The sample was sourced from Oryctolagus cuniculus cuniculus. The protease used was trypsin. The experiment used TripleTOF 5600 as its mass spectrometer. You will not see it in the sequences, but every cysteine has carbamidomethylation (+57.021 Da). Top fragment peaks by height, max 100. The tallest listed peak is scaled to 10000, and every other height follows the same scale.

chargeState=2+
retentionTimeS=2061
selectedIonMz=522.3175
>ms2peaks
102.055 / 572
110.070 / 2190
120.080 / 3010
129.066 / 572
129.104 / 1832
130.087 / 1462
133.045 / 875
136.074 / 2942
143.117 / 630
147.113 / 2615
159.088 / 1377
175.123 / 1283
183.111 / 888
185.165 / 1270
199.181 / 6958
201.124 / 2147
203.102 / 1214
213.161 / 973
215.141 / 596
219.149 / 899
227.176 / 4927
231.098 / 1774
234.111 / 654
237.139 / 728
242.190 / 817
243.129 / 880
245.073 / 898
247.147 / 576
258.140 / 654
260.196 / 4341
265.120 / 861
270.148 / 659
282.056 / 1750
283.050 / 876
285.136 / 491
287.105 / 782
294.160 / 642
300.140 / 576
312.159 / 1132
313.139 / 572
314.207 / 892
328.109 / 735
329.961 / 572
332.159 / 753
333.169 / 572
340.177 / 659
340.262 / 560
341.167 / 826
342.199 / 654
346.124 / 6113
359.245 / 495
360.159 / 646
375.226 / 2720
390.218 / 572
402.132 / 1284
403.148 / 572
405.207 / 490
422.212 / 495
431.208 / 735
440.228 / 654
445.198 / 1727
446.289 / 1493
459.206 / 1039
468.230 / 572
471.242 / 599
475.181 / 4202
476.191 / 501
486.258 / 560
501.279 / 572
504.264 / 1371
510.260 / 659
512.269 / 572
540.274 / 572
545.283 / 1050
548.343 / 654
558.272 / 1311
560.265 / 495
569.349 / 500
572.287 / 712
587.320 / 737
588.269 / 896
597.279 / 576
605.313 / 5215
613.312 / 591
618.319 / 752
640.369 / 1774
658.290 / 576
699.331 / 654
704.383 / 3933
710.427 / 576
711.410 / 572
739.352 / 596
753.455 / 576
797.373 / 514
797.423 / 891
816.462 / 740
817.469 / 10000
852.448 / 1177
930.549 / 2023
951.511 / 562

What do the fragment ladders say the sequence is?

Precursor neutral mass is 1042.620 Da (m/z 522.3175, charge state 2+).

y ladder, read from the C-terminal end, beginning with water plus a proton (19.018):
y1 147.113: +128.095 = K
y2 260.196: +113.083 = L/I
y3 375.226: +115.030 = D
y4 504.264: +129.038 = E
y5 605.313: +101.049 = T
y6 704.383: +99.070 = V
y7 817.469: +113.086 = L/I
y8 930.549: +113.080 = L/I
What is left from the last y ion to MH+: 113.08 = L/I

b series read N-terminus first; origin at a proton (1.007):
b2 227.176: +226.169 = perhaps L/I + L/I
b3 340.262: +113.086 = L/I

The peptide ILLVTEDLK is the match, with a theoretical mass of 1042.627 Da. The ladders do not distinguish L from I.

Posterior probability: 0.90
Marked peaks: {"immonium E": 102.06, "y(1)-H2O": 129.10, "y(1)-NH3": 130.09, "y(1)": 147.11, "a(2)": 199.18, "b(2)": 227.18, "y(2)": 260.20, "y(5)-H2O^2": 294.16, "internal LVT": 314.21, "b(3)": 340.26, "internal TED": 346.12, "y(3)": 375.23, "internal TEDL": 459.21, "y(4)-H2O": 486.26, "y(4)": 504.26, "y(5)": 605.31, "y(6)": 704.38, "y(7)": 817.47, "y(8)": 930.55}